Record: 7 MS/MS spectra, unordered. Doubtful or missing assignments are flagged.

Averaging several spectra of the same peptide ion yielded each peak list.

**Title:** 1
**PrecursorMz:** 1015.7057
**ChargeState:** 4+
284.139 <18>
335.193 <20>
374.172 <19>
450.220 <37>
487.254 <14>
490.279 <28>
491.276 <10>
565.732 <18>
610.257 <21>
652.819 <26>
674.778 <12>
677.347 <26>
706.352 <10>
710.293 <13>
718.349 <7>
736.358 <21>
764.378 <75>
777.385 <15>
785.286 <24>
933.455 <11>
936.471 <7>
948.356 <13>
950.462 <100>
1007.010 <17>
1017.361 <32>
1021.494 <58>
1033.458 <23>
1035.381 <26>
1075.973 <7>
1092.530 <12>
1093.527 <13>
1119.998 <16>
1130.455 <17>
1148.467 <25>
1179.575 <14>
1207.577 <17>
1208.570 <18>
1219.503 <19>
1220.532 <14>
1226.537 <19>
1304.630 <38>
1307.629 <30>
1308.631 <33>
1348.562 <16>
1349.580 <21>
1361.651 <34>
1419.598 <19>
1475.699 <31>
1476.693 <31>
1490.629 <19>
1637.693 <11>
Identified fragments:
* 284.139 = int PW
* 335.193 = y3
* 450.220 = y4
* 565.732 = b10-18^2
* 610.257 = b11^2
* 652.819 = y11^2
* 674.778 = b12^2
* 677.347 = y6
* 710.293 = b13^2
* 764.378 = y7
* 785.286 = b7
* 948.356 = b8
* 950.462 = y8
* 1017.361 = b9-18
* 1021.494 = y9
* 1035.381 = b9
* 1092.530 = y30^3
* 1119.998 = b21^2
* 1130.455 = b10-18
* 1148.467 = b10
* 1207.577 = y10
* 1208.570 = y10 isotope
* 1219.503 = b11
* 1304.630 = y11
* 1348.562 = b12
* 1349.580 = b12 isotope
* 1361.651 = y12
* 1419.598 = b13
* 1476.693 = y13
* 1490.629 = b14
* 1637.693 = b15
Possible peptides:
1. HMNADTDYSIAEAAFN(deam)KGETAMTIN(deam)GPWAWSNIDTSK (confidence 99%)
Modifications: deamidation on N16 and deamidation on N25
Matched intensity: 71%
From protein: Maltose/maltodextrin-binding periplasmic protein (malE, P0AEX9)
Residues the ladder does not order: H1-D7, N16-A21, M22-I24, N32-I33, T35-K37

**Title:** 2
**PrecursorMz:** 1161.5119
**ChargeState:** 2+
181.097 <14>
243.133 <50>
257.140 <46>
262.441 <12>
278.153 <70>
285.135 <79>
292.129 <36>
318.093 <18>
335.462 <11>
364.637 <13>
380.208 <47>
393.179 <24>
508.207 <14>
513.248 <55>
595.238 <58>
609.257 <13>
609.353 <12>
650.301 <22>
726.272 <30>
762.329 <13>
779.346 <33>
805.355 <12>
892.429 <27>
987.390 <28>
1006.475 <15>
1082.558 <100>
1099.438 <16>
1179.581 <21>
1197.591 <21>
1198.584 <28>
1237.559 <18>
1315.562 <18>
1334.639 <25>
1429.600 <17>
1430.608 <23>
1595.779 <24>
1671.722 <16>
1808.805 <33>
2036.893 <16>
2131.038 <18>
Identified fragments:
* 243.133 = int EI
* 257.140 = a2
* 278.153 = y2
* 285.135 = b2
* 318.093 = int SDD
* 380.208 = b3-18
* 393.179 = y3
* 508.207 = y4
* 513.248 = b4
* 595.238 = y5
* 650.301 = b5
* 726.272 = y6
* 779.346 = b6
* 892.429 = b7
* 987.390 = y8
* 1315.562 = y11
Possible peptides:
1. HFIDHEIN(deam)SIQNFMSDDMK (confidence 60%)
2. HFIDHEINSIQN(deam)FMSDDMK (confidence 40%)
These differ only in where the modification sits.
From protein: S-adenosylmethionine decarboxylase proenzyme (speD, P0A7F6)

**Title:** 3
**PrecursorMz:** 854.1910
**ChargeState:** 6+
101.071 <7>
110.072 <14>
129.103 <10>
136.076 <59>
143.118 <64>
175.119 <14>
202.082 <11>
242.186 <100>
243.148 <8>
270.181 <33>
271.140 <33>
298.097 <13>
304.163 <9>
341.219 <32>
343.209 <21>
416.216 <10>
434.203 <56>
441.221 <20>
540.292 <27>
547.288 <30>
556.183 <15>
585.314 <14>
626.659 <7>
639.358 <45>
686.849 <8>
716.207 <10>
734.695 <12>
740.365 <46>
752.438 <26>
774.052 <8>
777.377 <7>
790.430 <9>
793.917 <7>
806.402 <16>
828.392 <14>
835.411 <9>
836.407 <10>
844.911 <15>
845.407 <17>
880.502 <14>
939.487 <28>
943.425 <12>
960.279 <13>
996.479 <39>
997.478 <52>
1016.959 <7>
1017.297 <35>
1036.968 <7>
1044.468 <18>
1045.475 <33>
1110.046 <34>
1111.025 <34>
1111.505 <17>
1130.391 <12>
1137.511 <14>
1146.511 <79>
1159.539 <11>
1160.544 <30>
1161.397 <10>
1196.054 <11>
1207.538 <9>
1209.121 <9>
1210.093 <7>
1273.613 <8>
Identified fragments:
* 101.071 = imm(Q)
* 110.072 = imm(H)
* 136.076 = imm(Y)
* 175.119 = y1
* 298.097 = b2
* 304.163 = y2
* 341.219 = int QIV
* 441.221 = y3
* 540.292 = y4
* 556.183 = b4
* 626.659 = y17^3
* 639.358 = y5
* 686.849 = y12^2
* 716.207 = b5
* 740.365 = y20^3
* 752.438 = y6
* 774.052 = y21^3
* 793.917 = y14^2
* 806.402 = y22^3
* 835.411 = y23^3
* 880.502 = y7
* 939.487 = y17^2
* 960.279 = b7
* 1017.297 = b8
* 1110.046 = y20^2
* 1130.391 = b9
* 1161.397 = b19-18^2
Possible peptides:
1. HC(cam)EEC(cam)EDGLEN(deam)YC(cam)DHMTGTYNSPTPDEPGHTLGGYSQQIVVHER (confidence 45%)
2. HC(cam)EEC(cam)EDGLENYC(cam)DHMTGTYN(deam)SPTPDEPGHTLGGYSQQIVVHER (confidence 45%)
These differ only in where the modification sits.
From protein: Aldehyde reductase YahK (yahK, P75691)

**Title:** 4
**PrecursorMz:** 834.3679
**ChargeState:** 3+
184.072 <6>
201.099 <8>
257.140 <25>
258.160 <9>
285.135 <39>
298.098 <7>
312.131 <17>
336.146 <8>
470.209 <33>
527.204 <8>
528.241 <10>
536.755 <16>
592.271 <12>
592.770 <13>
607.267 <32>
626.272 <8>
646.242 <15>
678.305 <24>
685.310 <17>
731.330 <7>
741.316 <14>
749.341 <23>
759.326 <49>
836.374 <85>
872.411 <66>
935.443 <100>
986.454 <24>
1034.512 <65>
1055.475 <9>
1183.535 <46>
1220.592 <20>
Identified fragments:
* 257.140 = a2
* 285.135 = b2
* 298.098 = int HC(cam)
* 470.209 = y3
* 528.241 = b10-98^2
* 592.271 = b11-98^2
* 592.770 = b11-98^2 isotope
* 607.267 = y4
* 646.242 = b6
* 678.305 = y5
* 685.310 = b12-98^2
* 731.330 = a7
* 741.316 = b7-18
* 749.341 = y6
* 759.326 = b7
* 836.374 = y7
* 872.411 = b8
* 935.443 = y8
* 986.454 = b9
* 1034.512 = y9
* 1055.475 = b10-98
* 1183.535 = b11-98
* 1220.592 = y10
Possible peptides:
1. HFC(cam)GGSLINS(ph)QWVVSAAHC(cam)YK (confidence 99%)
Modifications: carbamidomethylation on C3, phosphorylation on S10 and carbamidomethylation on C19
Matched intensity: 90%
Residues the ladder does not order: H1-F2, C3-S6, S10-Q11, C19-K21

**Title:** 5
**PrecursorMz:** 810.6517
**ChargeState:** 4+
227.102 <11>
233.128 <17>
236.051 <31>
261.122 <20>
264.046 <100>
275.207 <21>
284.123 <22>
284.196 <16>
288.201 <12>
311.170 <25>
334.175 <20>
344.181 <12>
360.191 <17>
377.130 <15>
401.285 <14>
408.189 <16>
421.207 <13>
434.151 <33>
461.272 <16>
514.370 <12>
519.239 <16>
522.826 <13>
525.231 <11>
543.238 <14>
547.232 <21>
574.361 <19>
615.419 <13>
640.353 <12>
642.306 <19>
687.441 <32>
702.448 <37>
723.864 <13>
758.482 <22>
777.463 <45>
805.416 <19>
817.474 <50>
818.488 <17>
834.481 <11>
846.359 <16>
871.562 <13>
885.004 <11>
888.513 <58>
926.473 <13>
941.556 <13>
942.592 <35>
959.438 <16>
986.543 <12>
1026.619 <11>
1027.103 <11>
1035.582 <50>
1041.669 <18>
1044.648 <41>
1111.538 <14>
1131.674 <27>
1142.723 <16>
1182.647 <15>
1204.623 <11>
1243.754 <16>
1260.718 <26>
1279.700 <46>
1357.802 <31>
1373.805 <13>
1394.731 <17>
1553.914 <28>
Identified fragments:
* 284.123 = int PDA
* 284.196 = int AVI
* 288.201 = y2
* 401.285 = y3
* 514.370 = y4
* 543.238 = int PDASTA
* 615.419 = y5
* 640.353 = y11^2
* 702.448 = y6
* 817.474 = y7
* 818.488 = y7 isotope
* 888.513 = y8
* 1035.582 = y9
* 1182.647 = y10
* 1279.700 = y11
* 1394.731 = y12
Possible peptides:
1. GIN(deam)ESDMVLMPDASTAVIDPFFADSTLIIR (confidence 90%)
Modifications: deamidation on N3
Matched intensity: 29%
From protein: Glutamine synthetase (glnA, P0A9C5)
Residues the ladder does not order: G1-I18, I29-R30

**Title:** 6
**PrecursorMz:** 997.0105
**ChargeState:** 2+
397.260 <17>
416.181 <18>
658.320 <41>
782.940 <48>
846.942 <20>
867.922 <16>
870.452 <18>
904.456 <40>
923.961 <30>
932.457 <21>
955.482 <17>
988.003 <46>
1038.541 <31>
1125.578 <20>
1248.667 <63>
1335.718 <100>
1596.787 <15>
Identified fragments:
* 397.260 = y3
* 416.181 = b4
* 658.320 = b6
* 846.942 = y14^2
* 904.456 = y15^2
* 923.961 = b16^2
* 955.482 = b9
* 988.003 = p-18^2
* 1038.541 = y8
* 1125.578 = y9
* 1335.718 = y11
* 1596.787 = b14
Possible peptides:
1. GKN(deam)DNKPLSPETWQHLK (confidence 98%)
Modifications: deamidation on N3
Matched intensity: 71%
From protein: Phosphoenolpyruvate carboxykinase (ATP) (pckA, P22259)
Residues the ladder does not order: G1-K2, N5-K6, P7-L8, P10-Q14, H15-L16

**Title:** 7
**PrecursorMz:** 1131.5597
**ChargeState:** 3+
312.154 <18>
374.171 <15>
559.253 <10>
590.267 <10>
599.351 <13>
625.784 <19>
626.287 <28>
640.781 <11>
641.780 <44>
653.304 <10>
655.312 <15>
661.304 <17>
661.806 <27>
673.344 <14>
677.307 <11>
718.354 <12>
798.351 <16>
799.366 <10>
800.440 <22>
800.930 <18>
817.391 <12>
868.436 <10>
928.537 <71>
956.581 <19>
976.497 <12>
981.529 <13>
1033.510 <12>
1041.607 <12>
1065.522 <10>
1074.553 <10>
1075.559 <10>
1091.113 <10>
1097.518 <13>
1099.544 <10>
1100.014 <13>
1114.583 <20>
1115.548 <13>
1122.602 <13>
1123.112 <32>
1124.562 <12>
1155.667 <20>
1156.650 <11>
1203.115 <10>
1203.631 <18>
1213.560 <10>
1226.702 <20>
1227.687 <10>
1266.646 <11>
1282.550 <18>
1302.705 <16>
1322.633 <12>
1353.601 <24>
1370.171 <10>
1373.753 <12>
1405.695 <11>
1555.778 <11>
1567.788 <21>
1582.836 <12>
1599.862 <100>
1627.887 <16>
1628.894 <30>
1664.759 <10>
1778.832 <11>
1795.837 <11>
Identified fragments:
* 374.171 = int PEF
* 626.287 = b11^2
* 653.304 = b12-17^2
* 661.806 = b12^2
* 718.354 = b13^2
* 800.930 = y14^2
* 928.537 = y8
* 1041.607 = y9
* 1065.522 = b9
* 1156.650 = y10
* 1227.687 = y11
* 1322.633 = b12
* 1582.836 = y14-18
Possible peptides:
1. HHQTYVNNAN(deam)AALEN(deam)LPEFAN(deam)LPVEELITK (confidence 20%)
2. HHQTYVNN(deam)ANAALEN(deam)LPEFAN(deam)LPVEELITK (confidence 15%)
3. HHQTYVN(deam)NANAALEN(deam)LPEFAN(deam)LPVEELITK (confidence 15%)
4. HHQTYVN(deam)NAN(deam)AALEN(deam)LPEFANLPVEELITK (confidence 10%)
These differ only in where the modification sits.

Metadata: The sample was prepared from Escherichia coli. Fragmentation was done with HCD.